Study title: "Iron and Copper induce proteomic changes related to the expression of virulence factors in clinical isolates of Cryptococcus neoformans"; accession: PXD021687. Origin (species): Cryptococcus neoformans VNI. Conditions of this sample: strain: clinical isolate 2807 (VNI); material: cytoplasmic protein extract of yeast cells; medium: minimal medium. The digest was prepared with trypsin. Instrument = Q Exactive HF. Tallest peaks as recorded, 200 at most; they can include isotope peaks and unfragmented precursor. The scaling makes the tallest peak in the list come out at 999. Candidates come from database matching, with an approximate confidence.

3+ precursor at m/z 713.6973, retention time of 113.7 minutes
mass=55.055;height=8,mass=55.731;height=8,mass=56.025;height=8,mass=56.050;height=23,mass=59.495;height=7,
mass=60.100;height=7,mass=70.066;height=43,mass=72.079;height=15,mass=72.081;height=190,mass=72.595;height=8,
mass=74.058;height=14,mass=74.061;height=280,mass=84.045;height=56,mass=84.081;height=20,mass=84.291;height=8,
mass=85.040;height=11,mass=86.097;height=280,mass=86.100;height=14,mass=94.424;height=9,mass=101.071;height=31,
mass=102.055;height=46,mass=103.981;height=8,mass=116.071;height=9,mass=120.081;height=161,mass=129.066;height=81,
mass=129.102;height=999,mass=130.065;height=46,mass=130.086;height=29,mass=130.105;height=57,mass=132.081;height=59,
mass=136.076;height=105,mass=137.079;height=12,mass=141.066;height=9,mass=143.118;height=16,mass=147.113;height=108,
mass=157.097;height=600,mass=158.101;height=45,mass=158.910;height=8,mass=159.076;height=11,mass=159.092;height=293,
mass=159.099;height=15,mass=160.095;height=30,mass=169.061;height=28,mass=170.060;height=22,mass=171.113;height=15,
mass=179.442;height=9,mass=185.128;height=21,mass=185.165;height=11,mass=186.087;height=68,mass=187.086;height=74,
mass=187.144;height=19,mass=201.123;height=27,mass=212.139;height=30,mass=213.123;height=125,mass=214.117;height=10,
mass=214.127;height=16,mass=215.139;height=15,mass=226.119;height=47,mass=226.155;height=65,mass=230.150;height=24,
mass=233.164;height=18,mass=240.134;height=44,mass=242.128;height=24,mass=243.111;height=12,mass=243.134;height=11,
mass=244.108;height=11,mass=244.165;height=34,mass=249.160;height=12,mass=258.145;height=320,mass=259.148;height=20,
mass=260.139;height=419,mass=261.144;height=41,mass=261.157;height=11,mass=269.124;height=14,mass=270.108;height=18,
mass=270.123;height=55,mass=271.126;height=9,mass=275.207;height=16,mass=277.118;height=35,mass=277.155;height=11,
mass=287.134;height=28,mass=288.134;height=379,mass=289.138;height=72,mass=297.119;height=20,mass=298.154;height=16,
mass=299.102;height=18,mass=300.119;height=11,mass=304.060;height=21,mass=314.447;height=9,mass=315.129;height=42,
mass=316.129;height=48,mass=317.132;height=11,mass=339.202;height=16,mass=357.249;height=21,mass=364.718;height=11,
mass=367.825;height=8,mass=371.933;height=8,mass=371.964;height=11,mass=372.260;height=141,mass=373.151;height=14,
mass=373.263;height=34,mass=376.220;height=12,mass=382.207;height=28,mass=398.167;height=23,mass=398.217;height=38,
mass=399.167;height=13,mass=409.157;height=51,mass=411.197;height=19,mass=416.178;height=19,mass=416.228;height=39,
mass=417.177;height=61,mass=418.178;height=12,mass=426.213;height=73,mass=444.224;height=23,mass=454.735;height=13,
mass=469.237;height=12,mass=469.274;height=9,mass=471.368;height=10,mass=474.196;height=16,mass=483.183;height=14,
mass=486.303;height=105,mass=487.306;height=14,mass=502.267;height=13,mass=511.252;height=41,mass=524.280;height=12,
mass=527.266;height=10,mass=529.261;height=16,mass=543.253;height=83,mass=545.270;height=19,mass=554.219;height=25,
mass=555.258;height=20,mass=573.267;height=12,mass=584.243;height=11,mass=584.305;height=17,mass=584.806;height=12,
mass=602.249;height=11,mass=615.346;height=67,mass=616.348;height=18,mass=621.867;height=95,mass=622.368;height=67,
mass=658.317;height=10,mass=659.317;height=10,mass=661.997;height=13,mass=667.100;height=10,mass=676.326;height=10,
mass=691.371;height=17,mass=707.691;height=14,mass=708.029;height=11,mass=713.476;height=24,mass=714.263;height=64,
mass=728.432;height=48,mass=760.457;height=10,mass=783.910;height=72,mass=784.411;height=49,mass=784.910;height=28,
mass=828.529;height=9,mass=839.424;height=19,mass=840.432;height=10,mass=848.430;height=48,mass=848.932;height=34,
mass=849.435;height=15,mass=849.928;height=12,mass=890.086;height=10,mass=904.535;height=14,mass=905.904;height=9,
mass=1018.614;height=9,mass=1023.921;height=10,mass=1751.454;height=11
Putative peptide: GVTWEGQTLFEYLENPKK - confident, 99%
Monoisotopic mass: 2138.0684 Da; Precursor mass error: +0.8 ppm; Explained intensity: 77%; Bond coverage: 12 of 17; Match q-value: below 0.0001; Protein: Cytochrome c (CNAG_00716, J9VHI6); Taxon: Cryptococcus neoformans; Neutral mass: 2138.070 Da
Interpreted peaks: 147.113 [y1] | 74.061 [y1++] | 275.207 [y2] | 372.260 [y3] | 486.303 [y4] | 615.346 [y5] | 728.432 [y6] | 364.718 [y6++] | 584.305 [y9++] | 691.371 [y11++] | 783.910 [y13++] | 848.430 [y14++] | 157.097 [b2] | 258.145 [b3] | 444.224 [b4] | 573.267 [b5] | 130.086 [y1-NH3] | 469.274 [y4-NH3] | 839.424 [y14-H2O++] | 240.134 [b3-H2O] | 426.213 [b4-H2O] | 555.258 [b5-H2O] | 129.102 [a2] | 230.150 [a3] | 416.228 [a4] | 545.270 [a5] | 707.691 [p-H2O+++] | 186.087 [internal-GQ] | 187.144 [internal-TL-CO] | 201.123 [internal-VT] | 215.139 [internal-TL] | 226.155 [internal-PK] | 233.164 [internal-LF-CO] | 243.134 [internal-LE] | 249.160 [internal-YL-CO] | 260.139 [internal-TW-CO] | 261.157 [internal-LF] | 269.124 [internal-GQT-H2O] | 270.123 [internal-TW-H2O] | 277.118 [internal-FE] | 277.155 [internal-YL] | 287.134 [internal-GQT] | 288.134 [internal-TW] | 297.119 [internal-EGQ-H2O] | 315.129 [internal-EGQ] | 316.129 [internal-WE] | 373.151 [internal-WEG] | 399.167 [internal-TWE-H2O] | 416.178 [internal-EGQT] | 417.177 [internal-TWE] | 469.237 [internal-ENPK] | 474.196 [internal-TWEG] | 70.066 [P immonium] | 72.081 [V immonium] | 84.045 [E-H2O immonium] | 84.081 [K-NH3 immonium] | 86.097 [L/I immonium] | 101.071 [Q immonium] | 102.055 [E immonium] | 120.081 [F immonium] | 136.076 [Y immonium] | 159.092 [W immonium] | 130.105 [a2 M+1] | 137.079 [Y immonium M+1] | 158.101 [b2 M+1] | 160.095 [W immonium M+1] | 259.148 [b3 M+1] | 261.144 [internal-TW-CO M+1] | 271.126 [internal-TW-H2O M+1] | 289.138 [internal-TW M+1] | 317.132 [internal-WE M+1] | 373.263 [y3 M+1] | 418.178 [internal-TWE M+1] | 487.306 [y4 M+1] | 584.806 [y9++ M+1] | 616.348 [y5 M+1] | 708.029 [p-H2O+++ M+1] | 784.411 [y13++ M+1] | 784.910 [y13++ M+2] | 848.932 [y14++ M+1] | 849.435 [y14++ M+2]